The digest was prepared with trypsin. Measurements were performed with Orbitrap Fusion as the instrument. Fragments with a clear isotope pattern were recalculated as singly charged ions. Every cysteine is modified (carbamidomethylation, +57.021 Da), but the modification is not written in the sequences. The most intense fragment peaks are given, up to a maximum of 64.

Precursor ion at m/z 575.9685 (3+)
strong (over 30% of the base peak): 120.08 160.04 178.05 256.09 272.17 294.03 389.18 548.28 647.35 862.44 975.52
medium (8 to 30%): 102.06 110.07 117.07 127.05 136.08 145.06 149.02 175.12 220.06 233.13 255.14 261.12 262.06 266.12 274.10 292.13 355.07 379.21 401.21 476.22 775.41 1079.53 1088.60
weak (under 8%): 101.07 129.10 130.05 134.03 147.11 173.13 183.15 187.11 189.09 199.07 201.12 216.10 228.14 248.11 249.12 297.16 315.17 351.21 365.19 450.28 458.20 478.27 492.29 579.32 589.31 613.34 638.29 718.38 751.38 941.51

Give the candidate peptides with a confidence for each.
GSEVGAHILSGAVFEPR, 99%

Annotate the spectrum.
{"y1": 175.12, "y2": 272.17, "y3": 401.21, "y4": 548.28, "y5": 647.35, "y6": 718.38, "y7": 775.41, "y8": 862.44, "y9": 975.52, "y10": 1088.60, "y11^2": 613.34, "b2": 145.06, "b3": 274.10, "b7": 638.29, "b8": 751.38, "b12": 1079.53, "y2-17": 255.14, "y7-18^2": 379.21, "b2-18": 127.05, "b3-18": 256.09, "a2": 117.07, "internal-LS-28": 173.13, "internal-LS": 201.12, "internal-SGA": 216.10, "internal-VGA": 228.14, "internal-GAH": 266.12, "internal-SGAV": 315.17, "internal-VGAH": 365.19, "E immonium": 102.06, "H immonium": 110.07, "F immonium": 120.08}